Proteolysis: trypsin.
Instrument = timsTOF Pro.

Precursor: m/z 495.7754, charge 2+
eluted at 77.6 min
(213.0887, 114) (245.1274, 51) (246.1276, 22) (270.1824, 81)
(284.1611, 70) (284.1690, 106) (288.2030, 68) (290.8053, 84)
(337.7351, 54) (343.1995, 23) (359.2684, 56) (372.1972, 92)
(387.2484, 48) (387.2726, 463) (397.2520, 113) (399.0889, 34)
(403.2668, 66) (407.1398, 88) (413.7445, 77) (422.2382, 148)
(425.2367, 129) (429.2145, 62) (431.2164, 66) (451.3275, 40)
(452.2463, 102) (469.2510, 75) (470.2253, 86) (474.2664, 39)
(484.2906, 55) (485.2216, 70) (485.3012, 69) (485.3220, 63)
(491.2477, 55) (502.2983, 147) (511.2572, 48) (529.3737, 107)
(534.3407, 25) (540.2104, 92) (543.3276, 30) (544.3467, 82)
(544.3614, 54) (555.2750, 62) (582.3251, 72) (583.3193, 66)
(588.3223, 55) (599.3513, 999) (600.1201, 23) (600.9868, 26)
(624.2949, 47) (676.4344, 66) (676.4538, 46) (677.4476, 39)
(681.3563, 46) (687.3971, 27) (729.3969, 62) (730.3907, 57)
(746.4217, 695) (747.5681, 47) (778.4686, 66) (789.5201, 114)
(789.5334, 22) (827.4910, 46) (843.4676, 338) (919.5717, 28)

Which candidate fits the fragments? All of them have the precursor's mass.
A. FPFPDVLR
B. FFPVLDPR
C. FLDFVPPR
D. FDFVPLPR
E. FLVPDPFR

Answer: A
Totals of matched b and y ions: 8 for A, 3 for B, 3 for C, 2 for D and 3 for E.

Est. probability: 99%
Explained peaks:
213.0887,internal PD
245.1274,b2
288.2030,y2
387.2726,y3
422.2382,y7²⁺
425.2367,internal PDVL
484.2906,y4-H2O
502.2983,y4
582.3251,y5-NH3
599.3513,y5
729.3969,y6-NH3
746.4217,y6
843.4676,y7